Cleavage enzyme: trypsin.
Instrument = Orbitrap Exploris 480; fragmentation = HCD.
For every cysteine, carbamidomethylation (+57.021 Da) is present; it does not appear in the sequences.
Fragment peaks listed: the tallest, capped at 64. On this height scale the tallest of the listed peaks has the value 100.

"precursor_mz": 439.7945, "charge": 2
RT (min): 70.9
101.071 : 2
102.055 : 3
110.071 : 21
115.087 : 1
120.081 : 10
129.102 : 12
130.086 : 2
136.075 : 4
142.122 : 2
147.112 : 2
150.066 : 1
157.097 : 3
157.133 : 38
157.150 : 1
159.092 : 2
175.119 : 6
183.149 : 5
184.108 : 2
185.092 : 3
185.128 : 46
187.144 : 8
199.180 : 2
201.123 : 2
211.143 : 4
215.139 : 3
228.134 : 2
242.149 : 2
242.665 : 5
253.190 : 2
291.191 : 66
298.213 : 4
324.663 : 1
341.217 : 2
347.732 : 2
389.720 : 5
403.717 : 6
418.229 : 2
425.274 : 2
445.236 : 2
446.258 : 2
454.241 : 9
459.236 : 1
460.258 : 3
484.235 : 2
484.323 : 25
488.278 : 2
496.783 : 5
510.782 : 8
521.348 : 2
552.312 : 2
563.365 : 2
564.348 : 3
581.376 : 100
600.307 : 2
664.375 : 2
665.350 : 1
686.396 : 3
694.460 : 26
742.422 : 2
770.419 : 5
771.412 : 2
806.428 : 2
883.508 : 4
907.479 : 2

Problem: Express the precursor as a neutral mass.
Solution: 877.574 Da. Working: subtract the proton mass 1.00728 from the m/z, then multiply by 2.

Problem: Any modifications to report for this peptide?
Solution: No.

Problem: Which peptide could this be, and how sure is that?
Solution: AIIPPLVR (prob. 0.98)

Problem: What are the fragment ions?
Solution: 175.119 (y1) | 484.323 (y4) | 242.665 (y4++) | 581.376 (y5) | 291.191 (y5++) | 694.460 (y6) | 347.732 (y6++) | 185.128 (b2) | 298.213 (b3) | 564.348 (y5-NH3) | 157.133 (a2) | 183.149 (int. IP-CO) | 211.143 (int. IP)